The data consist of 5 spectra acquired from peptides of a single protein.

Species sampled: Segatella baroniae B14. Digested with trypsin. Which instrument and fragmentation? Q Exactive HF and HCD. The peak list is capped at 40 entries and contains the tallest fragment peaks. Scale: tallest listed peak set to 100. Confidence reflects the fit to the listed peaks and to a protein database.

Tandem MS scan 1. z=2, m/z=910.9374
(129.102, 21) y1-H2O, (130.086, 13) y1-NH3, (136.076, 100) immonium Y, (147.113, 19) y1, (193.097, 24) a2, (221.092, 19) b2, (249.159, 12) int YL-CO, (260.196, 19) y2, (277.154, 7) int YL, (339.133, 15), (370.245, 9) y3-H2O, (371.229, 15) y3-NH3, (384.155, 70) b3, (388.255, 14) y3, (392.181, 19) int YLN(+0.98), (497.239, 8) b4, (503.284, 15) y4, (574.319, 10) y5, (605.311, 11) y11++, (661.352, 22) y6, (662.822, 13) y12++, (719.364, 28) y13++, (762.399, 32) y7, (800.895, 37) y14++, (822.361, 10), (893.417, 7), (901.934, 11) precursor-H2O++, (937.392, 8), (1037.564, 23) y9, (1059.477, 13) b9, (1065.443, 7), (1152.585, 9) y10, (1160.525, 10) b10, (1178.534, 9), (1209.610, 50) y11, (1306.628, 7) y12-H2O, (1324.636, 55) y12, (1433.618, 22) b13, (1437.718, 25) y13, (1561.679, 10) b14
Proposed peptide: GYYLN(+0.98)GDKFTSADQLK (99%)

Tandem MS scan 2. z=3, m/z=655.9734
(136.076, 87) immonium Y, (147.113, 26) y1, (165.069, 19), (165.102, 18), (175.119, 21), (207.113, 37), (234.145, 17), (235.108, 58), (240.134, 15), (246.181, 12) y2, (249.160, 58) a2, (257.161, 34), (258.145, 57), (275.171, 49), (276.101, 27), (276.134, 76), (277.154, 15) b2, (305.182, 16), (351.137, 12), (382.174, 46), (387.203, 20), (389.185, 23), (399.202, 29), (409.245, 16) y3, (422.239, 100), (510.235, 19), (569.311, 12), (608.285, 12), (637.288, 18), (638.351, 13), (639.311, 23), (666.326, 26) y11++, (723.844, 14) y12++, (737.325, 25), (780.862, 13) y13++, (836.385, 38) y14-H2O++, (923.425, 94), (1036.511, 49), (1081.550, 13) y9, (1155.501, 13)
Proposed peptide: LYENN(+0.98)SYDSNKEVYVK (90%); alternatively LYEN(+0.98)NSYDSNKEVYVK (10%)

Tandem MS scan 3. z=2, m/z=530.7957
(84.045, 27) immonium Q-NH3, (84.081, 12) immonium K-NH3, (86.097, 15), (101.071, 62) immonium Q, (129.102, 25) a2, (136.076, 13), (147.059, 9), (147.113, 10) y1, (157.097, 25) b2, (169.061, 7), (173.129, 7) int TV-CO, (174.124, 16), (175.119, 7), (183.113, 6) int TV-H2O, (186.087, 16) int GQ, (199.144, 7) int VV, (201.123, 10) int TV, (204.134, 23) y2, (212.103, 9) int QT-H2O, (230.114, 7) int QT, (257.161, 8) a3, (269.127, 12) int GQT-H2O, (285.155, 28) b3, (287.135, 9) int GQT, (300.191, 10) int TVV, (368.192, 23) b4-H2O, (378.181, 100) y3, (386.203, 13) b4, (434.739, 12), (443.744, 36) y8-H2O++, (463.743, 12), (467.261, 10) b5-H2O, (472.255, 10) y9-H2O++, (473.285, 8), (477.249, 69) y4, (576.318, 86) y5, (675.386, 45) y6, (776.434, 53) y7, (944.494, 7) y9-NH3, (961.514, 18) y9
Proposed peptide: VGQTVVVC(+71.04)GK (90%)

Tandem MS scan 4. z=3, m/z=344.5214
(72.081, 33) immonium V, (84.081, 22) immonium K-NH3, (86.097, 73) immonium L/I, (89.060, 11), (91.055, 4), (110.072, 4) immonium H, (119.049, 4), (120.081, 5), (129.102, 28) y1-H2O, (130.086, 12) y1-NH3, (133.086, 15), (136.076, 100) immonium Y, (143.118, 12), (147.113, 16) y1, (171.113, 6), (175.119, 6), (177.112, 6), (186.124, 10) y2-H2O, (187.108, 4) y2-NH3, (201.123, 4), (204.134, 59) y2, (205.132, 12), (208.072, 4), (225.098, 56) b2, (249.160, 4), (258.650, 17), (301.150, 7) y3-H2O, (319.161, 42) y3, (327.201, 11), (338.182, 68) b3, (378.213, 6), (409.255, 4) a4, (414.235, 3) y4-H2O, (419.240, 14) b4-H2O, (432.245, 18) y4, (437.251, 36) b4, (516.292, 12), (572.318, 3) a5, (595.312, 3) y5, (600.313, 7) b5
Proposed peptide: SHIVYLN(+0.98)GK (99%)

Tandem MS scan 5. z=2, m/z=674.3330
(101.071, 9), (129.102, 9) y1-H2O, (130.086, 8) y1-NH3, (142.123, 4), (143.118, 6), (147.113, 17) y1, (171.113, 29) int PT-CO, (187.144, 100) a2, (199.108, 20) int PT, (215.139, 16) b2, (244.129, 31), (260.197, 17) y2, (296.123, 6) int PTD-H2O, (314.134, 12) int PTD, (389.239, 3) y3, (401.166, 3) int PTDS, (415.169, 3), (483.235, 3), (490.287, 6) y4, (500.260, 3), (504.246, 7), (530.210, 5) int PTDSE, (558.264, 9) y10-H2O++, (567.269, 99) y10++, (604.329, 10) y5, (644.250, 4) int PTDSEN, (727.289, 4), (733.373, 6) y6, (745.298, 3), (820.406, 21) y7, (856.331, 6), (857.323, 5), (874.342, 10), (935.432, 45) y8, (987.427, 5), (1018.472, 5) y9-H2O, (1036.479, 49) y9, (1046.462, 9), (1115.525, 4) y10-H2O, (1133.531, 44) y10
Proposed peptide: TLPTDSENTEIK (99%)

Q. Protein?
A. Putative lipoprotein (PBR_1847, D8DUU4).

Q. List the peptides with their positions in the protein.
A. TLPTDSENTEIK (29-40), SHIVYLNGK (149-157), LYENNSYDSNKEVYVK (187-202), GYYLNGDKFTSADQLK (238-253), VGQTVVVCGK (254-263).

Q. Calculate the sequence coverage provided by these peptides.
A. 63 of the 438 residues, or 14%.